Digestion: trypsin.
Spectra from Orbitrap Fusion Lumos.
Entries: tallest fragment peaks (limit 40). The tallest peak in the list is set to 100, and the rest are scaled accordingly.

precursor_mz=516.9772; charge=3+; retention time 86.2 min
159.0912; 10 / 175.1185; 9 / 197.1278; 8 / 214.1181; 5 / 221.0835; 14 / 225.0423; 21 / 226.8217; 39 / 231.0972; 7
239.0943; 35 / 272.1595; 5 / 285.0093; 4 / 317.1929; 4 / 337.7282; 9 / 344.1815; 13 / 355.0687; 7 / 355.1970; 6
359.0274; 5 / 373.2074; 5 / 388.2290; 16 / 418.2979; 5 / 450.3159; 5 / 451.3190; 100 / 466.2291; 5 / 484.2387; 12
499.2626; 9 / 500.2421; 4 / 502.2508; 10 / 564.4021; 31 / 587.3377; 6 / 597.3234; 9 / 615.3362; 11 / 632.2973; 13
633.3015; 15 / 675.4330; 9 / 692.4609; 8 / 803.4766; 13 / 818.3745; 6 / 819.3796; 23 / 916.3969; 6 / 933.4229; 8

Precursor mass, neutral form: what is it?
1547.910 Da, calculated as (m/z − 1.00728) × 3.

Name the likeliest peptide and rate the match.
TGITELLEQIK[TMTpro] (almost certain)

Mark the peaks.
451.3190 → y1
564.4021 → y2
692.4609 → y3
272.1595 → b3
373.2074 → b4
502.2508 → b5
615.3362 → b6
675.4330 → y3-NH3
355.1970 → b4-H2O
484.2387 → b5-H2O
597.3234 → b6-H2O
587.3377 → a6
344.1815 → internal-ITE

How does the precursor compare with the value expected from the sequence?
Theory gives m/z 516.9771; the error is then +0.2 ppm.

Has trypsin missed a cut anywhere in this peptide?
None.

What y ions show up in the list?
y1, y2 and y3.